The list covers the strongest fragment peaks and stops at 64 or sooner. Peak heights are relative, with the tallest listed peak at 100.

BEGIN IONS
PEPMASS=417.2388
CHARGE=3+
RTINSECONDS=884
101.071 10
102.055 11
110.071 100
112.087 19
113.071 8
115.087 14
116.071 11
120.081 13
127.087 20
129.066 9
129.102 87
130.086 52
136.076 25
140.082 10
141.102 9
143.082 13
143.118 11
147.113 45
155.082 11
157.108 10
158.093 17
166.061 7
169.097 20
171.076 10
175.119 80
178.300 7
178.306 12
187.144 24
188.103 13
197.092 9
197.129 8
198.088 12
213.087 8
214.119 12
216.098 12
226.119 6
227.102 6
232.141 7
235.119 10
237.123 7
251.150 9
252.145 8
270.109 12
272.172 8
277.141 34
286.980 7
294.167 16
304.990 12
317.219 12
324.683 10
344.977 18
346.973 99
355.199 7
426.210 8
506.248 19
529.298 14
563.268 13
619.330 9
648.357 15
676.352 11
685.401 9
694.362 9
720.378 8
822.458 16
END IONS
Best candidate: VNTLHRPDGLK, probability 99%
Molecular formula: C54H92N18O16; Precursor error: +0.6 ppm; Backbone bonds with an ion: 6 of 10; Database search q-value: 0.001; From protein: Large ribosomal subunit protein uL23 N-terminal domain-containing protein (O3P69_002228, A0AAW0V678); Residues: 398-408
Marked peaks: 147.11 -> y1 +K, 317.22 -> y3 +GL, 529.30 -> y5 +PD, 685.40 -> y6 +R, 822.46 -> y7 +H, 214.12 -> b2 +VN, 129.10 -> y1-H2O, 130.09 -> y1-NH3, 197.09 -> b2-NH3, 270.11 -> internal PDG, 426.21 -> internal RPDG, 506.25 -> internal HRPD, 110.07 -> H immonium, 112.09 -> R-NH3 immonium

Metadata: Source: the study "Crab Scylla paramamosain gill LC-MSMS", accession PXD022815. The analysed material came from Scylla paramamosain. For digestion, trypsin was used. Precursors were fragmented using HCD; instrument: Orbitrap Fusion Lumos.